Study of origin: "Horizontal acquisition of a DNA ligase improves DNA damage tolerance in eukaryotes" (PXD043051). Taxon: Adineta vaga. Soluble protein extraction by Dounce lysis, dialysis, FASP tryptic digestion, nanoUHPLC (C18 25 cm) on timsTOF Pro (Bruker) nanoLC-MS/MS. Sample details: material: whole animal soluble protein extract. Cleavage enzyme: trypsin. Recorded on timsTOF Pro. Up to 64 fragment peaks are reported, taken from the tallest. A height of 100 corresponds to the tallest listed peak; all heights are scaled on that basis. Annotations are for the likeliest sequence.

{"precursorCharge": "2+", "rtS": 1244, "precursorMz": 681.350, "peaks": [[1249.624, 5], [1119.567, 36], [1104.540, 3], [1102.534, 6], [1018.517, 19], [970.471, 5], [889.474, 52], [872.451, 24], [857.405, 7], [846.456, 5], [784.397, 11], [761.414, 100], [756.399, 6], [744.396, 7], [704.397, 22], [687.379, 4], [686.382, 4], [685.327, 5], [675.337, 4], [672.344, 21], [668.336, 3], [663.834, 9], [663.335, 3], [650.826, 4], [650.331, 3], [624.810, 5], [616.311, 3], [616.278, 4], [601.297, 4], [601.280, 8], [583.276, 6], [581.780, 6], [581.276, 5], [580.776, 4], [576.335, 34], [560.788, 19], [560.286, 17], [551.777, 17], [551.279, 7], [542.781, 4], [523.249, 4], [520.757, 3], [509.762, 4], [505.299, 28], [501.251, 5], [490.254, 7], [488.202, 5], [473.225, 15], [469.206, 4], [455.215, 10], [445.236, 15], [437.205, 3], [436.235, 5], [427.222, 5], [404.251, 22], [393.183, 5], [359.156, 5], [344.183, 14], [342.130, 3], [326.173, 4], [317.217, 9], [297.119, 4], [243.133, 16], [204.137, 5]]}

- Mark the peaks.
  204.14 [y2], 317.22 [y3], 404.25 [y4], 505.30 [y5], 576.34 [y6], 704.40 [y7], 761.41 [y8], 889.47 [y9], 445.24 [y9²⁺], 1018.52 [y10], 509.76 [y10²⁺], 1119.57 [y11], 560.29 [y11²⁺], 624.81 [y12²⁺], 243.13 [b2], 344.18 [b3], 473.23 [b4], 601.28 [b5], 857.41 [b8], 686.38 [y7-H2O], 687.38 [y7-NH3], 744.40 [y8-NH3], 872.45 [y9-NH3], 436.24 [y9-H2O²⁺], 501.25 [y10-NH3²⁺], 1102.53 [y11-NH3], 551.28 [y11-H2O²⁺], 551.78 [y11-NH3²⁺], 326.17 [b3-H2O], 455.22 [b4-H2O], 583.28 [b5-H2O], 672.34 [p-H2O²⁺], 359.16 [int(TEQ)], 488.20 [int(ETEQ)], 560.79 [y11²⁺+i]

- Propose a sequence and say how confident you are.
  {"LETEQGQATSLGK": "secure"}